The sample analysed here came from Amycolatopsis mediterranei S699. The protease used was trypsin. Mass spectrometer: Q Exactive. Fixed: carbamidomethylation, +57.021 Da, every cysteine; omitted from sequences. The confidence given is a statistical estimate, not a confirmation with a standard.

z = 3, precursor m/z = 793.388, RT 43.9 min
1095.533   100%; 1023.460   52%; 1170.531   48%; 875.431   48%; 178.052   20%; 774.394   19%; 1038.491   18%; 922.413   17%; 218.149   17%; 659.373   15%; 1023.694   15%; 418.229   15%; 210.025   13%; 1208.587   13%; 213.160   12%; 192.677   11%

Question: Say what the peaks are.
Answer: y2 +AK at 218.15, y4 +AE at 418.23, y6 +LQ at 659.37, y7 +D at 774.39, y8 +T at 875.43, y9 +Y at 1038.49, y10 +G at 1095.53, y11 +L at 1208.59, b2 +VL at 213.16, b9 at 1023.46, b10 +F at 1170.53

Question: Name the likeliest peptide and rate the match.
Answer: VLEQHGETEFLGYTDLQAEAK
Estimated confidence: high, 99%

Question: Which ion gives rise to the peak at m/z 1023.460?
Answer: The peak at m/z 1023.460 is assigned to b9, which represents the first 9 residues (VLEQHGETE), charge 1+.

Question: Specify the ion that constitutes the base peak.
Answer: The ion at m/z 1095.533 is y10, corresponding to the last 10 residues (GYTDLQAEAK), charge 1+.

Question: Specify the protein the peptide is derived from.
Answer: Alanine--tRNA ligase (alaS, A0A9R0NV71), residues 456 to 476.